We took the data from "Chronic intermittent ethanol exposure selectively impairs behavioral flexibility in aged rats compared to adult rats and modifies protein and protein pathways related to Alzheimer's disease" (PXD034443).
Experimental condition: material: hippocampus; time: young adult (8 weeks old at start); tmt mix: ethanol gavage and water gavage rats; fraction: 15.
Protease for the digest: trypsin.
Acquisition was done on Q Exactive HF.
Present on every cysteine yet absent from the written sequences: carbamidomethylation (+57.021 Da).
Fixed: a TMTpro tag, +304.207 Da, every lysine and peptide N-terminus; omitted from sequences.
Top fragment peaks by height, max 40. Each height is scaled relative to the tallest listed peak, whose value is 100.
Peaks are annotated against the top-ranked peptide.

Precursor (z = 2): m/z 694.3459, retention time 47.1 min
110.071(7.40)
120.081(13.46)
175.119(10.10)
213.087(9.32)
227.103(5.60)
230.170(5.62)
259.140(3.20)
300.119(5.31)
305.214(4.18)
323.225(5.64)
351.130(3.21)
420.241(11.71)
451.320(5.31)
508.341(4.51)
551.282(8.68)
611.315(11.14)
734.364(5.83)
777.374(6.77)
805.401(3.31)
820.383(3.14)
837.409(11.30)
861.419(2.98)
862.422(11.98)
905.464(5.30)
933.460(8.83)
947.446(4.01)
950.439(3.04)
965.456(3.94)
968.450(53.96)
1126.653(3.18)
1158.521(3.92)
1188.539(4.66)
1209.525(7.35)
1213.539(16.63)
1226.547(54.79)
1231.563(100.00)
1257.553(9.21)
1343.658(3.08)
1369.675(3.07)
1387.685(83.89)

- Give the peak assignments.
  175.119 y1 | 611.315 y5 | 837.409 y7 | 968.450 y8 | 420.241 b1 | 551.282 b2 | 777.374 b4 | 965.456 b6 | 259.140 y2-NH3 | 820.383 y7-NH3 | 950.439 y8-H2O | 947.446 b6-H2O | 1387.685 prec | 120.081 F immonium | 305.214 whole tag

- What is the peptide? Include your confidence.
  DMPETSFTR 0.99

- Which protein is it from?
  Afadin (Afdn, O35889), residues 205 to 213 (shared; other genes: 1).

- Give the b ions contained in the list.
  b1, b2, b4 and b6.

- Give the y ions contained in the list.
  y1, y5, y7 and y8.

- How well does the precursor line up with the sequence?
  Theory gives m/z 694.3460; the error is then -0.1 ppm.